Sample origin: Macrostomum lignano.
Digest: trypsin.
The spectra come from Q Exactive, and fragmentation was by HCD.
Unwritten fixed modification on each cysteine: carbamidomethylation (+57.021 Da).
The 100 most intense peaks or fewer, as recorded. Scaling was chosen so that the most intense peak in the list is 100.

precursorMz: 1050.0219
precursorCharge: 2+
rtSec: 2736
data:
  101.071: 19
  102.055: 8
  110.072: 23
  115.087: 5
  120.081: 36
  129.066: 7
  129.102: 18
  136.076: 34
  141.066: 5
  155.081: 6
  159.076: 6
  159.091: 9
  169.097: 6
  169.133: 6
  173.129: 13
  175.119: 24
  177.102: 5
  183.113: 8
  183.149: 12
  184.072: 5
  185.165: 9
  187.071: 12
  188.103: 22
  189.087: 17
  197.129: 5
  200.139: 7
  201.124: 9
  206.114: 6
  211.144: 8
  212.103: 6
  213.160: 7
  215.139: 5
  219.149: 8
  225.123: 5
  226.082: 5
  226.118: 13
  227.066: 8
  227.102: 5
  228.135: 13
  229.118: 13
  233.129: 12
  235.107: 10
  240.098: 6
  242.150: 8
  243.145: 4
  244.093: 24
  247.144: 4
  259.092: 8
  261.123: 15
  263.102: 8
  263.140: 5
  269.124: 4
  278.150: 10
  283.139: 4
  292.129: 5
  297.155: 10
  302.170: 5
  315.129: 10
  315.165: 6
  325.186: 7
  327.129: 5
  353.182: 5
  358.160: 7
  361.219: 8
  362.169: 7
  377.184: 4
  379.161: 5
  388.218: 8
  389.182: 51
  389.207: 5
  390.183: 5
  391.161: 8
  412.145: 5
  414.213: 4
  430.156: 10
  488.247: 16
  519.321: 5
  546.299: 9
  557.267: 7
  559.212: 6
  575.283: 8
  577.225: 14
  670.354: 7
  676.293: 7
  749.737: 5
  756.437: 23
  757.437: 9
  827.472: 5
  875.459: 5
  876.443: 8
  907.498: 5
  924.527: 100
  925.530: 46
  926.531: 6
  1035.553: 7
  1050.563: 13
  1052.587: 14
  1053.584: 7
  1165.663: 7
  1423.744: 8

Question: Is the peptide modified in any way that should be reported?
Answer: No reportable modification.

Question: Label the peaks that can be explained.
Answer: 924.527 y9, 925.530 y9+i, 120.081 imm F, 175.119 y1, 756.437 y7, 101.071 imm Q, 577.225 b5, 1052.587 y10, 187.071 b2, 430.156 b4, 315.129 b3, 297.155 int(QPA), 757.437 y7+i, 546.299 y5, 361.219 y3, 102.055 imm E, 1423.744 y13, 391.161 int(QDF), 1165.663 y11, 362.169 int(DFV), 1053.584 y10+i, 1035.553 y10-NH3, 358.160 int(VEE), 676.293 b6, 559.212 b5-H2O, 315.165 int(QSV), 159.076 a2, 926.531 y9+2i, 412.145 b4-H2O, 907.498 y9-NH3, 827.472 y8

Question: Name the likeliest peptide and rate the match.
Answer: GEQDFVEELQPAPLGQSVR, 0.99

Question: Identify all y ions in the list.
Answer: y1, y3, y5, y7, y8, y9, y10, y11 and y13.